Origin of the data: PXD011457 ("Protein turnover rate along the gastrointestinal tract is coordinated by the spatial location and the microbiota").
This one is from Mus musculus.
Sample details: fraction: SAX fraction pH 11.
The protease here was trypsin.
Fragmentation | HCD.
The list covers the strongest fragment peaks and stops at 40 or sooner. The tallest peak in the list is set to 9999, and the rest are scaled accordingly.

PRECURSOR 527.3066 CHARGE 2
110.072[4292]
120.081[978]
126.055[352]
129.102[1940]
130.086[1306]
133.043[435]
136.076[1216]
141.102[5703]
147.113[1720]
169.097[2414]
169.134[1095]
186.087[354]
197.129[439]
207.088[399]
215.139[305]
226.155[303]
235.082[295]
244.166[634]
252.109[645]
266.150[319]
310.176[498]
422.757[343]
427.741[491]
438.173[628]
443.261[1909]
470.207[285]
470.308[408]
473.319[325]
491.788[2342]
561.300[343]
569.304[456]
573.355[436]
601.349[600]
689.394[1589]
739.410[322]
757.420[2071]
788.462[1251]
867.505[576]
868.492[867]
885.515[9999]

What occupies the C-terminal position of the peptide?
That is lysine (K).

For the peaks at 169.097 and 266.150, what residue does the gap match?
With a residue mass of 97.053, proline (P) matches the gap of 97.053.

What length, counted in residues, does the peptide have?
Peptide length = 10 residues.

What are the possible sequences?
APPVSERGLK [near certain, 99%]

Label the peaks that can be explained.
129.10 y1-H2O, 130.09 y1-NH3, 141.10 a2, 147.11 y1, 169.10 b2, 169.13 PV-CO internal, 197.13 PV internal, 266.15 b3, 443.26 y8(2+), 473.32 y4, 491.79 y9(2+), 569.30 PVSER internal, 689.39 y6, 788.46 y7, 867.51 y8-H2O, 868.49 y8-NH3, 885.52 y8

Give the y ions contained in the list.
y1, y4, y6, y7, y8 and y9.

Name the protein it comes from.
Syntaxin-binding protein 3 (Stxbp3, Q60770), residues 2 to 11; it is shared, with other genes numbering 1.